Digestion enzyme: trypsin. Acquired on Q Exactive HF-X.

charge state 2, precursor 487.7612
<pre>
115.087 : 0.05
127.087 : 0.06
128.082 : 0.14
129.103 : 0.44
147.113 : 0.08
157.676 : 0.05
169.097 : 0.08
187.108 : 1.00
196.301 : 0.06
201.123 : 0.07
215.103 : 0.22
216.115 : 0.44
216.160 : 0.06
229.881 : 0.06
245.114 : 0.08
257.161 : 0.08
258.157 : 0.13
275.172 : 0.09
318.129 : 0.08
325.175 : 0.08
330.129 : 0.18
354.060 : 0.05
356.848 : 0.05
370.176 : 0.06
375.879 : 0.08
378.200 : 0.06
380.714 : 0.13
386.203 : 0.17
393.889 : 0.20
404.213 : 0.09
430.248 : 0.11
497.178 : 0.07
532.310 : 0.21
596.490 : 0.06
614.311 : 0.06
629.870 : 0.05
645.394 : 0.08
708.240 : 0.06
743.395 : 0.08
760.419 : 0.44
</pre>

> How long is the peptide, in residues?
8 amino acid residues.

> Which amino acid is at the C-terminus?
K, that is, lysine.

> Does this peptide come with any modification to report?
The answer is no.

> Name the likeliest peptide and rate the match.
DVDIKEQK, probability 0.99

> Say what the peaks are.
a2 at 187.108 | y6 at 760.419 | y1-H2O at 129.103 | b2 at 215.103 | y4 at 532.310 | b3 at 330.129 | y3-H2O at 386.203 | y6^2 at 380.714 | y7^2 at 430.248 | y2 at 275.172 | y3 at 404.213 | y1 at 147.113 | y5 at 645.394 | y6-NH3 at 743.395 | y2-H2O at 257.161